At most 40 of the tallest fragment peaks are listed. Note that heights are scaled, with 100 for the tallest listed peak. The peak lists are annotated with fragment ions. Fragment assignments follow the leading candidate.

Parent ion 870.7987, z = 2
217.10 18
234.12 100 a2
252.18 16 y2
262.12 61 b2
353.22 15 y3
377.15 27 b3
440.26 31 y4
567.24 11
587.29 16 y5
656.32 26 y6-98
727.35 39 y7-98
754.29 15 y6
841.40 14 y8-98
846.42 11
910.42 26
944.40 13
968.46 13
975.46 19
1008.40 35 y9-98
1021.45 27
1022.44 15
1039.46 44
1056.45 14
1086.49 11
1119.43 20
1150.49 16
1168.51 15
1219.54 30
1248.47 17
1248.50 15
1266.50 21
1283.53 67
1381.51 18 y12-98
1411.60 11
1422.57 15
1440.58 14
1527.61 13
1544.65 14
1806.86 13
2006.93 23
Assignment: NFDEES[Phospho]NAS[Phospho]M[Oxidation]STAR[Label:13C(6)]
Est. probability: 98%
Modified residues: phosphorylation on S6, phosphorylation on S9, oxidation on M10 and a heavy SILAC label on R14
Calculated mass: 1739.5843 Da
Error: -0.8 ppm
Matched intensity: 44%
Bond coverage: 7 of 13
Measured neutral mass: 1739.583 Da
Order not shown by the fragments: N1-F2, E4-A8, A13-R14

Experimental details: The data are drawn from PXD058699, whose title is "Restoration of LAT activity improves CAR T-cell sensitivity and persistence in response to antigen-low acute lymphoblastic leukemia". The biological material was derived from Homo sapiens. Digestion was done with trypsin. The mass spectrometer was Q Exactive HF-X. Processing: isotope clusters collapsed and converted to charge 1; other peaks left as measured.